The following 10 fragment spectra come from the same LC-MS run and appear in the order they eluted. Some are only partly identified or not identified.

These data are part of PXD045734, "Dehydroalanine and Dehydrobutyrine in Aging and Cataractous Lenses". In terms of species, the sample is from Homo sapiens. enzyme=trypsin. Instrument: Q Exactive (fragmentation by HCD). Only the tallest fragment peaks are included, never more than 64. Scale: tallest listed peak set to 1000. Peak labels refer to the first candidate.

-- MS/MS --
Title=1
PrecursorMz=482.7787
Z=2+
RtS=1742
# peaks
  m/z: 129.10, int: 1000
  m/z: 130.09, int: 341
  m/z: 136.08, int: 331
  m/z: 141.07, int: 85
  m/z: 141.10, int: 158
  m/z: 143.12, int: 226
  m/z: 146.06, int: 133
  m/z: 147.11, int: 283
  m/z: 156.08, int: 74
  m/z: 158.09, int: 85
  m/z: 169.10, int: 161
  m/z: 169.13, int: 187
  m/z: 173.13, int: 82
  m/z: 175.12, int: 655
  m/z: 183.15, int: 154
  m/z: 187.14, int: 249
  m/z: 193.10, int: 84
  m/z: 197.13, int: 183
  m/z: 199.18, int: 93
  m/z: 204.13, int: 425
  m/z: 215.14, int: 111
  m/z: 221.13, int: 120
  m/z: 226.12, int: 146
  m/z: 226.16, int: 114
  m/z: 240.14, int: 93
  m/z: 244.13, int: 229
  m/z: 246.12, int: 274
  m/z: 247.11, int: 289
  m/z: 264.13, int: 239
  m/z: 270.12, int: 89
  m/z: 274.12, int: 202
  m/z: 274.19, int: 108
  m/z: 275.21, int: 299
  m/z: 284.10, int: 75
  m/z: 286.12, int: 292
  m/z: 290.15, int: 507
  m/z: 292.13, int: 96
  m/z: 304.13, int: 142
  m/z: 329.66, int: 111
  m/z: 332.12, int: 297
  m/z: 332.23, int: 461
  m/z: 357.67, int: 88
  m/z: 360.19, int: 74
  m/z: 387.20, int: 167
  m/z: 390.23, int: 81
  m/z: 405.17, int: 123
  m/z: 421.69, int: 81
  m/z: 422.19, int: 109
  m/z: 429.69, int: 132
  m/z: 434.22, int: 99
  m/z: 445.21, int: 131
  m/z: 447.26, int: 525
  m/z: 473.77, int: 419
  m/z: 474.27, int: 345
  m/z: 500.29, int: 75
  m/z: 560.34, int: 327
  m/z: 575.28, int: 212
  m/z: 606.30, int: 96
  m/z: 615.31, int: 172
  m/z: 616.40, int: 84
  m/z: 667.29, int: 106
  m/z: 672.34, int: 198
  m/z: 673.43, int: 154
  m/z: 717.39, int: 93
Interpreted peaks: y1-H2O+ (129.10); y1-NH3+ (130.09); Imm-Y (136.08); y1+ (147.11); a2+ (264.13); b2-H2O+ (274.12); b2+ (292.13); y2+ (332.23); b3-H2O+ (387.20); y3+ (447.26); parent-H2O++ (473.77); parent-NH3++ (474.27); b4-H2O+ (500.29); y4+ (560.34); b5-H2O+ (615.31); y5+ (673.43)
Top hit: QYLLDK(cam)K (confidence 0.55); else QYLLD(cam)KK (confidence 0.15)
Too few site-determining ions to place the modification firmly.

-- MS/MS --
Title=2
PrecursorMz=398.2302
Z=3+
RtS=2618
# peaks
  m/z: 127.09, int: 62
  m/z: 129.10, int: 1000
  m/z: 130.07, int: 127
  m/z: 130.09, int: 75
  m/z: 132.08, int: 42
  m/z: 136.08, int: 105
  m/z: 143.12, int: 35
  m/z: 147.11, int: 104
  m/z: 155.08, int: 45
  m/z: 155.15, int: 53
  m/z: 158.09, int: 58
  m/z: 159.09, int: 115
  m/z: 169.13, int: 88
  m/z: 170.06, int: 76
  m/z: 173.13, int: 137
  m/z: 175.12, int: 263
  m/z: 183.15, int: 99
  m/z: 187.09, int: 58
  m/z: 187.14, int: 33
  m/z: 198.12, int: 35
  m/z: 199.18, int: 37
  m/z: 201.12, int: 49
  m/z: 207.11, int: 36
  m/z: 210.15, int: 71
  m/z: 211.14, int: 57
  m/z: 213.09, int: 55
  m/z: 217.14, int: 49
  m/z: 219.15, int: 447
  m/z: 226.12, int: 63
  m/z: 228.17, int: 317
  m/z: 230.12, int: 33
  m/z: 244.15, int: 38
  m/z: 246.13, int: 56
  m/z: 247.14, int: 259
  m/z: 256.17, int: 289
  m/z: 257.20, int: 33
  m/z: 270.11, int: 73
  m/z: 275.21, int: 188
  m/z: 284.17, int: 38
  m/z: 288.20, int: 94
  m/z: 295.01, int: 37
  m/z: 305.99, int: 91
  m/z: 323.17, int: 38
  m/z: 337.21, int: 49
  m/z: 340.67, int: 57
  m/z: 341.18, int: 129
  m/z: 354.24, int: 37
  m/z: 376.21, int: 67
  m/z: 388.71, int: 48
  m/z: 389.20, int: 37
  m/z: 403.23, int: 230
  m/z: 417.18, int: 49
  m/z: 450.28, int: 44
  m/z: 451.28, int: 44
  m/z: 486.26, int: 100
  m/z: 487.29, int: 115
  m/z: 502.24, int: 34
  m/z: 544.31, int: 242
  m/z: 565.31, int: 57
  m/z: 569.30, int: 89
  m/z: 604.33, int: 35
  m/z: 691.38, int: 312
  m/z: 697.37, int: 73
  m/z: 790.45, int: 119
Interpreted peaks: int GP-CO (127.09); a1+ (129.10); y1-NH3+ (130.09); y1+ (147.11); int GP (155.08); int PD (213.09); int VF-CO (219.15); a2+ (228.17); y4++ (244.15); int VF (247.14); b2+ (256.17); y2-H2O+ (257.20); int GPD (270.11); y2+ (275.21); int PDK (341.18); b3+ (403.23); int FGPD (417.18); y4+ (487.29); y5+ (544.31); y6+ (691.38); y7+ (790.45)
Top hit: (cam)-VVFVFGPDKK (confidence 0.70)

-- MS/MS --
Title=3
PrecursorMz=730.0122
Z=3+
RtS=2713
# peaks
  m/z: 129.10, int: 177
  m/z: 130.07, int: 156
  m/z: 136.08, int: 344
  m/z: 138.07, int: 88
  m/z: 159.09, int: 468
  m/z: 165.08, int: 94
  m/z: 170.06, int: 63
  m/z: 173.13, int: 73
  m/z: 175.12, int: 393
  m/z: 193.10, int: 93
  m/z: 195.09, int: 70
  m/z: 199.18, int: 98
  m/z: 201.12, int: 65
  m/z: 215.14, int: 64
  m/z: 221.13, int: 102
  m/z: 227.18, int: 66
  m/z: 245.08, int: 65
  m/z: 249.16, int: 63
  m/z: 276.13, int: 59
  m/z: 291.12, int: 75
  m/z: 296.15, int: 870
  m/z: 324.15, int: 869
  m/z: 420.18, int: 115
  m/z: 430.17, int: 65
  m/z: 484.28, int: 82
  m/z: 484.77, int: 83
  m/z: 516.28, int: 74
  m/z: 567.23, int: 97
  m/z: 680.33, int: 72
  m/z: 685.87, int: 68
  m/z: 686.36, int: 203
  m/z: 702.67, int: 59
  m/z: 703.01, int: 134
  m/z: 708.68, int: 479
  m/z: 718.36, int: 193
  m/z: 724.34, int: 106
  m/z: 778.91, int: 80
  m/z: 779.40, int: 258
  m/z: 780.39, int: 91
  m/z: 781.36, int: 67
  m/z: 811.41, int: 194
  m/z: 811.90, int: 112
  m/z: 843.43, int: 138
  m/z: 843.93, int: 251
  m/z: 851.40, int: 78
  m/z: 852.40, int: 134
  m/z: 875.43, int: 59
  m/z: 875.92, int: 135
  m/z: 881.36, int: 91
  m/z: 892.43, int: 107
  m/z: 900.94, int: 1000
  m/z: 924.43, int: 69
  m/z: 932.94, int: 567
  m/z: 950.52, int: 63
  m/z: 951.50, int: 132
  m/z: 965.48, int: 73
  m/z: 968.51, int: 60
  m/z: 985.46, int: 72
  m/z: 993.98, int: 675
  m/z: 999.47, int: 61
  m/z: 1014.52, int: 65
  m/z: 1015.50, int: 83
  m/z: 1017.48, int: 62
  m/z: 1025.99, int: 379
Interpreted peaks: Imm-W (159.09); int SL-CO (173.13); y1+ (175.12); int SL (201.12); int GAF (276.13); a2+ (296.15); b2+ (324.15); b3-H2O+ (420.18); int WNE (430.17); y8-CH4SO++ (484.28); y8++ (516.28); b4+ (567.23); y12-CH4SO++ (686.36); parent-CH4SO+++ (708.68); y12++ (718.36); parent-NH3+++ (724.34); y13-CH4SO++ (779.40); y13++ (811.41); y14-CH4SO++ (843.93); y14++ (875.92); b7+ (881.36); y15-CH4SO++ (900.94); y15-NH3++ (924.43); y15++ (932.94); y16-CH4SO++ (993.98); y8-NH3+ (1014.52); y16-NH3++ (1017.48); y16++ (1025.99)
Top hit: HWNEWGAFQ(deam)PQM(ox)QSLRR (confidence 0.55); else HWNEWGAFQPQ(deam)M(ox)QSLRR (confidence 0.15); else HWNEWGAFQPQM(ox)Q(deam)SLRR (confidence 0.15); else HWNEWGAFQ(deam)P(ox)QMQSLRR (confidence 0.05)
Too few site-determining ions to place the modification firmly.
Source protein: Beta-crystallin B1 (CRYBB1, P53674)

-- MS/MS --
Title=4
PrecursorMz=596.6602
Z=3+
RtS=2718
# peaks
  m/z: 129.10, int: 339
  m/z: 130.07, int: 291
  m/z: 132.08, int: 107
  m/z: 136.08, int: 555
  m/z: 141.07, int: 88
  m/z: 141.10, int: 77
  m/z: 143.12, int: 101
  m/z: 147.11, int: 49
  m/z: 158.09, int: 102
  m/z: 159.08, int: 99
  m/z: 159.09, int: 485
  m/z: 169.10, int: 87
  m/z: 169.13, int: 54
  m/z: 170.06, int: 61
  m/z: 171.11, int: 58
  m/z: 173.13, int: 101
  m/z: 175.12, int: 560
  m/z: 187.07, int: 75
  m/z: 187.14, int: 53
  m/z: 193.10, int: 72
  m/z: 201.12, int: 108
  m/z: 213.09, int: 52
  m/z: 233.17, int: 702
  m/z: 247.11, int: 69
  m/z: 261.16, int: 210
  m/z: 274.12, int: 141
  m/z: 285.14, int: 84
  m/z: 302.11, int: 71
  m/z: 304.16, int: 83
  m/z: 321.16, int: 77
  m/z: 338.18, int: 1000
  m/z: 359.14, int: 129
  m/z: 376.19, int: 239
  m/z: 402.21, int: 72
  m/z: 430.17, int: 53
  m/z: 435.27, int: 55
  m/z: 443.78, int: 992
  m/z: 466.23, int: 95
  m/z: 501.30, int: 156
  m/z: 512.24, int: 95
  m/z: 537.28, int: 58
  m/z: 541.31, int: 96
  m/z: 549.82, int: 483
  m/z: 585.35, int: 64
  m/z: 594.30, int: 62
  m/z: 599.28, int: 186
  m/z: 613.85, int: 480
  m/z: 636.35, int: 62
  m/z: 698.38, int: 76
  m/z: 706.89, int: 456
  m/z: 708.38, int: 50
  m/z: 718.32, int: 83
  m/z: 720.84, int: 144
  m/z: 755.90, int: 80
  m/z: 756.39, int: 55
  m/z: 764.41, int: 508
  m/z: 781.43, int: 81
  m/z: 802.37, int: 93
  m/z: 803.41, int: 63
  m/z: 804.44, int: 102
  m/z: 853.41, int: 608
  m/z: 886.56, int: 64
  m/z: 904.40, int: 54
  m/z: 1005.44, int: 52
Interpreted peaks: int AP-CO (141.10); y1-NH3+ (158.09); int N(deam)A-CO (159.08); Imm-W (159.09); int AP (169.10); int SL-CO (173.13); y1+ (175.12); int N(deam)A (187.07); int SL (201.12); int PN(deam) (213.09); a2+ (233.17); b2+ (261.16); int DW-CO (274.12); int DW (302.11); int DWG (359.14); b3+ (376.19); int DWGA (430.17); y8-NH3++ (435.27); y8++ (443.78); y9++ (501.30); y10-NH3++ (541.31); y10++ (549.82); y11++ (585.35); y12++ (613.85); y13-NH3++ (698.38); y13++ (706.89); y14-NH3++ (755.90); y14++ (764.41); y8+ (886.56)
Top hit: FLDWGAPN(deam)AKVGSLRR (confidence 0.99)
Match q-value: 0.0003; Source protein: Gamma-crystallin B (CRYGB, P07316)

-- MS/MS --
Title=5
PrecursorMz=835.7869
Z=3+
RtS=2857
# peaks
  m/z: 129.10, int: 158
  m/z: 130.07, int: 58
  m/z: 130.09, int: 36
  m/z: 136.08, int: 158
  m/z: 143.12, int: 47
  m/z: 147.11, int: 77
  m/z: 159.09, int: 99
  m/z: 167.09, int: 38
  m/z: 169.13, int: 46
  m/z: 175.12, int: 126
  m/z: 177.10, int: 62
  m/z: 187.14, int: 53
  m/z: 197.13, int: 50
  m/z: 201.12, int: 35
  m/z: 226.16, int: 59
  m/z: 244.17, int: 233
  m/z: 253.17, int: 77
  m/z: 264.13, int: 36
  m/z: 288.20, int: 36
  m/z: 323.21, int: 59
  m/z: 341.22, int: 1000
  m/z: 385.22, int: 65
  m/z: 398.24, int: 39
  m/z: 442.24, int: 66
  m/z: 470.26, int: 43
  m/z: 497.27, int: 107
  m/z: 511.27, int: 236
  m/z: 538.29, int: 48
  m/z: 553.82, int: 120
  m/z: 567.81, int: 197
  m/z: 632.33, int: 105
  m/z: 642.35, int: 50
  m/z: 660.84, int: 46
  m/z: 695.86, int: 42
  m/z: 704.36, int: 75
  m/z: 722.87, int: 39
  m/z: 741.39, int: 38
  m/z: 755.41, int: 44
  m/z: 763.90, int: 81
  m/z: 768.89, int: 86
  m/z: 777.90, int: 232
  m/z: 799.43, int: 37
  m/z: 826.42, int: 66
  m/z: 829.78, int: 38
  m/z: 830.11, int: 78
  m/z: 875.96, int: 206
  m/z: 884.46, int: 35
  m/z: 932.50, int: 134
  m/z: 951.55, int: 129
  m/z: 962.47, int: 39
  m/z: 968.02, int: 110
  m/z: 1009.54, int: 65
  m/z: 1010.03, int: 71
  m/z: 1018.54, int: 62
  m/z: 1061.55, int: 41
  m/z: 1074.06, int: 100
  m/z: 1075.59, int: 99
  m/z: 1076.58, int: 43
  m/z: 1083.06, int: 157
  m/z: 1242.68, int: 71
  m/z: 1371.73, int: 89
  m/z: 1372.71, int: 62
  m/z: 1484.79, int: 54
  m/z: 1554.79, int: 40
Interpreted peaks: y1-H2O+ (129.10); y1-NH3+ (130.09); y1+ (147.11); Imm-W (159.09); int PV-CO (169.13); int PV (197.13); y2-H2O+ (226.16); y2+ (244.17); b2-NH3+ (253.17); y3-H2O+ (323.21); y3+ (341.22); b3+ (385.22); y4+ (470.26); b7++ (511.27); b8++ (567.81); b9++ (632.33); y6+ (642.35); b10++ (660.84); b11++ (704.36); b12-H2O++ (768.89); b12++ (777.90); b13++ (826.42); parent-H2O+++ (829.78); parent-NH3+++ (830.11); b14++ (875.96); b15++ (932.50); y9+ (951.55); b16++ (968.02); b17-H2O++ (1009.54); b17-NH3++ (1010.03); b17++ (1018.54); b18-H2O++ (1074.06); b18++ (1083.06); y12+ (1242.68); y13+ (1371.73); y14+ (1484.79); b12+ (1554.79)
Top hit: LRDK(cam)QWHLEGSFPVLATEPPK (confidence 0.35); else LRDKQWH(cam)LEGSFPVLATEPPK (confidence 0.25); else LRD(cam)KQWHLEGSFPVLATEPPK (confidence 0.10)
Too few site-determining ions to place the modification firmly.

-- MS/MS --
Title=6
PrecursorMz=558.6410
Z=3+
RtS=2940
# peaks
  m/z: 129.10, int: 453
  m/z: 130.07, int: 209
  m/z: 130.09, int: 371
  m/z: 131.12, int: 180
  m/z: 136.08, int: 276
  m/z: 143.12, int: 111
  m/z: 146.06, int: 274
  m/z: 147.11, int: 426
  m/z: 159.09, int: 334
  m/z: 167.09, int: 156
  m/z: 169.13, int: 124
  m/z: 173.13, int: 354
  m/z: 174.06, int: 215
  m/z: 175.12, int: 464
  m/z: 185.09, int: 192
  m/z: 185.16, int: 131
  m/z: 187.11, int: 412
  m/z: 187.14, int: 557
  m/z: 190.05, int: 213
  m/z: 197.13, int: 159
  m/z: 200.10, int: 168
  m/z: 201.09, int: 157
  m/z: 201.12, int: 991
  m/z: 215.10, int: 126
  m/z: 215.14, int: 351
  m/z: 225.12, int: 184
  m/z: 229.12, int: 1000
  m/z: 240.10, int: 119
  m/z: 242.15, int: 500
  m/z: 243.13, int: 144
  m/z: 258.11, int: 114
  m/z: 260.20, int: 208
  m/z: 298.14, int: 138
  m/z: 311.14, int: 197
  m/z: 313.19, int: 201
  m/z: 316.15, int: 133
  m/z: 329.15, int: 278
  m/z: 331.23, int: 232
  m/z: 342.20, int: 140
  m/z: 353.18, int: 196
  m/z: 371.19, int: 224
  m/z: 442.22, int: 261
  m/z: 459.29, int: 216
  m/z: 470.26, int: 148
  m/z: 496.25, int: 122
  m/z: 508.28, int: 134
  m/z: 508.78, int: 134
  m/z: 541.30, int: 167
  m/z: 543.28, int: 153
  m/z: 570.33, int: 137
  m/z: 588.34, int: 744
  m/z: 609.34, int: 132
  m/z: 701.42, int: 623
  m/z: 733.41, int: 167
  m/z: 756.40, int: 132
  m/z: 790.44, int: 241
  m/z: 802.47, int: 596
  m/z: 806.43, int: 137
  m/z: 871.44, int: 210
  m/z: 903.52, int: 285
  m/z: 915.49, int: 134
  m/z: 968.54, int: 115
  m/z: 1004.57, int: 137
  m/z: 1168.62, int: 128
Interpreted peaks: y1-H2O+ (129.10); y1-NH3+ (130.09); y1+ (147.11); a2+ (201.12); b2+ (229.12); y2+ (260.20); int EQA-H2O (311.14); int LQA (313.19); int EQA (329.15); y3+ (331.23); b3+ (342.20); int ELQ-H2O (353.18); int ELQ (371.19); y4+ (459.29); b4+ (470.26); b5+ (541.30); y5-H2O+ (570.33); y5+ (588.34); y6+ (701.42); y7+ (802.47); y8+ (903.52); y9+ (1004.57)
Top hit: VELQAQTTTLEQAIK at M+1 (confidence 0.55); else VELQAQ(deam)TTTLEQAIK (confidence 0.35)
The extra dalton could be deamidation or an isotope peak.
Source protein: Filensin (BFSP1, Q12934)

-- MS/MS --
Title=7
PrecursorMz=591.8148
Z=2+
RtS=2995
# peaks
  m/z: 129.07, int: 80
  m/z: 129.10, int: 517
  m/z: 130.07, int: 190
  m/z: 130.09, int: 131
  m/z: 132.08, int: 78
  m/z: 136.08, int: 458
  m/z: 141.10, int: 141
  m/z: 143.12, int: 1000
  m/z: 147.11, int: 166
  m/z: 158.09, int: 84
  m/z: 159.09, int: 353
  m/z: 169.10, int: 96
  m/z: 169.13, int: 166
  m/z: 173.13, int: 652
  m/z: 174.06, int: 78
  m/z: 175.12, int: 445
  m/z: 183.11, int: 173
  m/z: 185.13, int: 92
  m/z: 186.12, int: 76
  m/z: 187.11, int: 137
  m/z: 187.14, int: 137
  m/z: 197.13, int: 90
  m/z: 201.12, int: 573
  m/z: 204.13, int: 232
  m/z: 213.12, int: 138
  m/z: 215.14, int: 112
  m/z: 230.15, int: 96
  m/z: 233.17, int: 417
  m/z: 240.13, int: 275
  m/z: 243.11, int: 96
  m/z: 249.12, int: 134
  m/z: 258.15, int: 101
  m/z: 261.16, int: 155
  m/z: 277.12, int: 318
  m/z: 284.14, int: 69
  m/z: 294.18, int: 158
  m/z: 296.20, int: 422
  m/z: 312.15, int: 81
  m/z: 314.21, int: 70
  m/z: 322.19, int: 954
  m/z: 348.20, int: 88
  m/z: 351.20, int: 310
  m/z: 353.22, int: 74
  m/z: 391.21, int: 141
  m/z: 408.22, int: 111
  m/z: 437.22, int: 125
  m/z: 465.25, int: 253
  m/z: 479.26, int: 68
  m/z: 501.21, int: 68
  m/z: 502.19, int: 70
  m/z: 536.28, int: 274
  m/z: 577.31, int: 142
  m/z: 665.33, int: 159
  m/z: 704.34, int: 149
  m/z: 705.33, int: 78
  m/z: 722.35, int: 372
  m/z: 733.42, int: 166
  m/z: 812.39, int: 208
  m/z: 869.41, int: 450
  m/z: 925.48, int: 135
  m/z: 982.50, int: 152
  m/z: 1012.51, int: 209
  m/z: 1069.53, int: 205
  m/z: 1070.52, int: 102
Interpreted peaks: y1-H2O+ (129.10); y1-NH3+ (130.09); y1+ (147.11); a2+ (173.13); b2-H2O+ (183.11); b2+ (201.12); int GAN (243.11); y2+ (294.18); b3-H2O+ (296.20); b3+ (314.21); y3+ (408.22); y4+ (479.26); y5+ (536.28); y6-H2O+ (704.34); y6+ (722.35); y7+ (869.41); y8+ (982.50); y9+ (1069.53)
Top hit: ISLFE(cam)GANFK (confidence 0.75)

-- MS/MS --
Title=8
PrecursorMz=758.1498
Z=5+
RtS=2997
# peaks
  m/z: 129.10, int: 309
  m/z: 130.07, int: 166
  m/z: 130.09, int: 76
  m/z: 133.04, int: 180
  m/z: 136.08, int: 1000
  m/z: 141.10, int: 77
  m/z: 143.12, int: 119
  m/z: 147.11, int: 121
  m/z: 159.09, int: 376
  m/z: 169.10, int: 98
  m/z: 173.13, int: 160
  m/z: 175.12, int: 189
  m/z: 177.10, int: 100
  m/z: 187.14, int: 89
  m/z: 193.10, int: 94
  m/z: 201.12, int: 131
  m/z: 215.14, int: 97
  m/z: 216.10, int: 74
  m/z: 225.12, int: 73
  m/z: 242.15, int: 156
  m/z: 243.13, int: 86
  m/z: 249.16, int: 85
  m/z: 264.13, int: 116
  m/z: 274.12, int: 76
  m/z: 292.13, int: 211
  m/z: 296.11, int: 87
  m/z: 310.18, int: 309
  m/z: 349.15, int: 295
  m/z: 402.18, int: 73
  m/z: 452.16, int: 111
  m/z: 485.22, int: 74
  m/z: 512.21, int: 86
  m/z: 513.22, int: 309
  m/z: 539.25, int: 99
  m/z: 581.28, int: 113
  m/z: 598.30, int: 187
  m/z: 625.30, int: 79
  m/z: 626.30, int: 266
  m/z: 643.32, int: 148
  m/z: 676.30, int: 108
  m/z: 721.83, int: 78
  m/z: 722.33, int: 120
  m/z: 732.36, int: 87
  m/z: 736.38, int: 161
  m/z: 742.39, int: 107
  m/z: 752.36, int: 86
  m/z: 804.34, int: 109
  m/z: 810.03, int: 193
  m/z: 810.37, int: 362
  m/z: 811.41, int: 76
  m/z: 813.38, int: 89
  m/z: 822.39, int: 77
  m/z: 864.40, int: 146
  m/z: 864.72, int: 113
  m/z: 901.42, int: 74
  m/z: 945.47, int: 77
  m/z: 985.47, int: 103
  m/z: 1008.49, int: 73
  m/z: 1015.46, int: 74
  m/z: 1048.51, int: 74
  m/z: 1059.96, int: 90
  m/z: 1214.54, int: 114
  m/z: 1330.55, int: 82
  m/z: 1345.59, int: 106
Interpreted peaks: y1-H2O+ (129.10); y1-NH3+ (130.09); Imm-C(cam) (133.04); Imm-Y (136.08); y1+ (147.11); Imm-W (159.09); int SGA (216.10); b2-NH3+ (225.12); b2+ (242.15); y2+ (310.18); int GYQ (349.15); int SGAW (402.18); int C(cam)YQ (452.16); int GYQY (512.21); int GYQY isotope (513.22); y5+ (539.25); b6-H2O+ (625.30); b6-NH3+ (626.30); b6+ (643.32); y6+ (676.30); y12++ (722.33); b7+ (742.39); y20+++ (810.03); y20+++ isotope (810.37); y20++ (1214.54); y11+ (1330.55)
Top hit: IQSGAWVC(cam)YQYPGYRGYQYILEC(cam)DHHGGDYK at M+3 (confidence 0.85)
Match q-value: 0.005; Source protein: Beta-crystallin A3 (CRYBA1, P05813)

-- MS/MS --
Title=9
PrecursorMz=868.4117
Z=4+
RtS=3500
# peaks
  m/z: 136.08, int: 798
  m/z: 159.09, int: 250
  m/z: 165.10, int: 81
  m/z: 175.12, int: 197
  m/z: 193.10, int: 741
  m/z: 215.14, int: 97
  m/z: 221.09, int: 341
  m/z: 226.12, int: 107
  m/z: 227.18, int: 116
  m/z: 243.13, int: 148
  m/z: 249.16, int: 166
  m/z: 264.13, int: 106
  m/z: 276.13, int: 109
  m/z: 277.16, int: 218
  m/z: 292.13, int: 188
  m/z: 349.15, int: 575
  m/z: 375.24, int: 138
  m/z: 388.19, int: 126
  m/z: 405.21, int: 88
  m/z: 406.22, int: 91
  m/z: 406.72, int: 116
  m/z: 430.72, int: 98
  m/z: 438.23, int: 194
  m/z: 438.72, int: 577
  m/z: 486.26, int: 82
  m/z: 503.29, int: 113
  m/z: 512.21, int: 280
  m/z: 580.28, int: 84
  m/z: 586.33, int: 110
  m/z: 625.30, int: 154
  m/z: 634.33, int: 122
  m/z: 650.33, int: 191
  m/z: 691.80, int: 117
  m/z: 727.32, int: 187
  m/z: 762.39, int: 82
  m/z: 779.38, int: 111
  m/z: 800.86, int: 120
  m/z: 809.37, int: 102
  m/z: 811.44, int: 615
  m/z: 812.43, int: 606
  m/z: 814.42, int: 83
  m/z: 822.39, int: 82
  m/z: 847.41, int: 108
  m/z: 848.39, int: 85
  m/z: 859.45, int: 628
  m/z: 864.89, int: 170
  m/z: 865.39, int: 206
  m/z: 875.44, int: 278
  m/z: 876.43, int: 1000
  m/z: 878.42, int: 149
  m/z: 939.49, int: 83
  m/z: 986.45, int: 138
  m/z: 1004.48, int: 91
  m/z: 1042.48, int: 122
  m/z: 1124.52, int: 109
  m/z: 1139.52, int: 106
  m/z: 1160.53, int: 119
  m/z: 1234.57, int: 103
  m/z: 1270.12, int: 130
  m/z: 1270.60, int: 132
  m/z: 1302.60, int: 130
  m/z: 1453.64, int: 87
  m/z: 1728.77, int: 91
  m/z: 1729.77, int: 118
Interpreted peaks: Imm-Y (136.08); Imm-W (159.09); y1+ (175.12); a2+ (193.10); int LE-CO (215.14); b2+ (221.09); int QP (226.12); int LL (227.18); int LE (243.13); int YL-CO (249.16); int YQ-CO (264.13); int FQ (276.13); int YL (277.16); int YQ (292.13); b3+ (349.15); y3+ (375.24); int QYL (405.21); y7-CH4SO++ (406.72); y7++ (438.72); y4+ (503.29); b4+ (512.21); y5-CH4SO+ (586.33); b5+ (625.30); y5+ (650.33); y6+ (779.38); y7-CH4SO+ (812.43); y7+ (876.43); y8+ (1004.48); b19++ (1160.53); y21-CH4SO++ (1270.60); y21++ (1302.60)
Top hit: GYQYLLEPGDFRHWNEWGAFQPQ(deam)M(ox)QSLR (confidence 0.80)

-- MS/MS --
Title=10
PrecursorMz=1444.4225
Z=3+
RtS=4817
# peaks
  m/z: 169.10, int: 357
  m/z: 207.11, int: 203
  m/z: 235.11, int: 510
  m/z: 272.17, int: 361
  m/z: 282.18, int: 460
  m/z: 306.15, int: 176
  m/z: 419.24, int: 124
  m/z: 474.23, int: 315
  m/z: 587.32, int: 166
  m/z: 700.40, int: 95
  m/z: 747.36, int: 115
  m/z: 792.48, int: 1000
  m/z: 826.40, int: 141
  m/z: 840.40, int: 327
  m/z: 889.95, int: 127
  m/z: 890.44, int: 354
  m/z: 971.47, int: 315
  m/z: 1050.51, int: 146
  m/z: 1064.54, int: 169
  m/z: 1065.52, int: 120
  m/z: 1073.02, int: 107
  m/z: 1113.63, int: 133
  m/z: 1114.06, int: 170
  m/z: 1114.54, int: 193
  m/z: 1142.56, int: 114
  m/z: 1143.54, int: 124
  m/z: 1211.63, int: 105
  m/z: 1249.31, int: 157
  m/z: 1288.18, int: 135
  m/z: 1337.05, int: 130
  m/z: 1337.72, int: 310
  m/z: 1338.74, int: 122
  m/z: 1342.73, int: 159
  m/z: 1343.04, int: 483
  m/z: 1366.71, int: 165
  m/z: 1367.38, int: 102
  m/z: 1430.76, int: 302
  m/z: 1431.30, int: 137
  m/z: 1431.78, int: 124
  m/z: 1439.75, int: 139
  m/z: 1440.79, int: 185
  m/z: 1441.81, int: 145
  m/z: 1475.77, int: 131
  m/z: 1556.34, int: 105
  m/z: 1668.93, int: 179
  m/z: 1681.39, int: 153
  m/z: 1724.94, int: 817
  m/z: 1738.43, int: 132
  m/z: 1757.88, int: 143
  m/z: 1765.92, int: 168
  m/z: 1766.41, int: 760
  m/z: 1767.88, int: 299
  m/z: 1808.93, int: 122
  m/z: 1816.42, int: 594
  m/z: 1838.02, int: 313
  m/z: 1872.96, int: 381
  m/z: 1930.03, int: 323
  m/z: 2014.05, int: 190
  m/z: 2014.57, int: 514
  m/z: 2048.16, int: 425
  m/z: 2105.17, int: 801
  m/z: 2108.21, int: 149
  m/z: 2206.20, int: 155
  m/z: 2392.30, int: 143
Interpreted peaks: -
Top hit: unassigned